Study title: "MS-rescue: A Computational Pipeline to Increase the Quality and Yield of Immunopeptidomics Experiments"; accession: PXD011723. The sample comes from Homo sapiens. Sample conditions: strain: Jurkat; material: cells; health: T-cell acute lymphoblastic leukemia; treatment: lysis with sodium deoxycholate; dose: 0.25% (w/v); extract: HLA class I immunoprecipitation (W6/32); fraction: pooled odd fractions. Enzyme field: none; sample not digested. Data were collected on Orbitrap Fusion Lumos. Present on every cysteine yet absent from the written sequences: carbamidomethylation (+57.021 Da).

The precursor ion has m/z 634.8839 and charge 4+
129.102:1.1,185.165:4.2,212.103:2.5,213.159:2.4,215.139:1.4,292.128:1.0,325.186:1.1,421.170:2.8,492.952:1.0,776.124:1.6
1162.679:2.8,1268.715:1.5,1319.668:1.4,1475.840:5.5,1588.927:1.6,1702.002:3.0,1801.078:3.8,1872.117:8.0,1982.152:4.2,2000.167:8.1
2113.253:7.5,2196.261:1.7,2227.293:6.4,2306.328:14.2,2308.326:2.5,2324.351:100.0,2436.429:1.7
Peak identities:
m/z 2324.35: y21
m/z 2306.33: y21-H2O
m/z 2000.17: y18
m/z 1872.12: y17
m/z 2113.25: y19
m/z 2227.29: y20
m/z 1475.84: y13
m/z 185.17: a2
m/z 1982.15: y18-H2O
m/z 1801.08: y16
m/z 1702.00: y15
m/z 1162.68: y21++
m/z 212.10: PN internal
m/z 213.16: b2
m/z 1588.93: y14
m/z 325.19: LPN internal
m/z 129.10: y1-H2O
Shortlist:
1. VLPNIQAVLLPKKTESHHKAKGK (0.90)
PTMs: none | Calculated mass: 2535.5013 Da | Precursor error: +2.0 ppm | Bond coverage: 9 of 22 | Neutral mass: 2535.506 Da